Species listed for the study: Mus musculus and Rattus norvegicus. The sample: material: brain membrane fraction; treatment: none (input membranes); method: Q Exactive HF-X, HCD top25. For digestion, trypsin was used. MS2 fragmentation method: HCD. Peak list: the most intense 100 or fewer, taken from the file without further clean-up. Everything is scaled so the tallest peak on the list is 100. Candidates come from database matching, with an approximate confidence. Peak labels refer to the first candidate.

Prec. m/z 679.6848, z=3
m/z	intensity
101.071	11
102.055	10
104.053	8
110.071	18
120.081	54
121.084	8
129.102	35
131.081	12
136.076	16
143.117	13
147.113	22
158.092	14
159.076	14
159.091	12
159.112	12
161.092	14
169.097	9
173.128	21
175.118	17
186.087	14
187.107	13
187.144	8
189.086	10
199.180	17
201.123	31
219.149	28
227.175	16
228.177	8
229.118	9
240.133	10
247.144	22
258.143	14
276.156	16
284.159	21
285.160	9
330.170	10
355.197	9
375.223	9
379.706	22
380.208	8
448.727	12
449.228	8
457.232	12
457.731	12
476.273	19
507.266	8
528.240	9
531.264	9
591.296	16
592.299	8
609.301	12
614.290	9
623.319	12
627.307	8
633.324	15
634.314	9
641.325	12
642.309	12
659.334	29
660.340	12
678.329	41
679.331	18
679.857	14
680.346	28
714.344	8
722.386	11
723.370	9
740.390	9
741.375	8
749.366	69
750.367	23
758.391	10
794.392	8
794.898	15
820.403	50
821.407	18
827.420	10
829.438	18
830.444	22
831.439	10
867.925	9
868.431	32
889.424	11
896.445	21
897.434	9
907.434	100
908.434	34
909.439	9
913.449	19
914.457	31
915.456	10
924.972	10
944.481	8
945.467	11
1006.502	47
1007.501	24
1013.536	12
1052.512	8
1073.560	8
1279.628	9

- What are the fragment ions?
    907.434 y9+
  749.366 y7+
  820.403 y8+
  1006.502 y10+
  129.102 y1-H2O+
  908.434 y9+ 13C
  868.431 y18++
  914.457 b10-H2O+
  201.123 b2+
  659.334 b7+
  1007.501 y10+ 13C
  750.367 y7+ 13C
  147.113 y1+
  284.159 b3-H2O+
  173.128 a2+
  476.273 y4+
  821.407 y8+ 13C
  276.156 y2+
  591.296 y5+
  158.092 NA-CO internal
  159.076 SA internal
  161.092 ST-CO internal
  258.143 y2-H2O+
  186.087 NA internal
  187.107 VS internal
  131.081 SA-CO internal
  641.325 b7-H2O+
  159.112 VS-CO internal
  642.309 b7-NH3+
  660.340 b7+ 13C
  1013.536 b11-H2O+
  889.424 y9-H2O+
  827.420 b9-H2O+
  189.086 ST internal
  330.170 TVE internal
  758.391 b8+
  102.055 immonium E
  915.456 b10-H2O+ 13C
  169.097 VS-H2O internal
  285.160 b3-H2O+ 13C
  909.439 y9+ 13C2
  375.223 y3+
  740.390 b8-H2O+
  1279.628 y13+
  355.197 b4-H2O+
  229.118 VE internal
  741.375 b8-NH3+
  592.299 y5+ 13C

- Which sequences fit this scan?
  * ISTATNAVSSVVSAASDTVEK (0.99)

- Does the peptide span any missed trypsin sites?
  None were missed.

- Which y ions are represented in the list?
  y1, y2, y3, y4, y5, y7, y8, y9, y10, y13 and y18.

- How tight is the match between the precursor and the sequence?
  The error is +2.6 ppm relative to the theoretical m/z of 679.6831.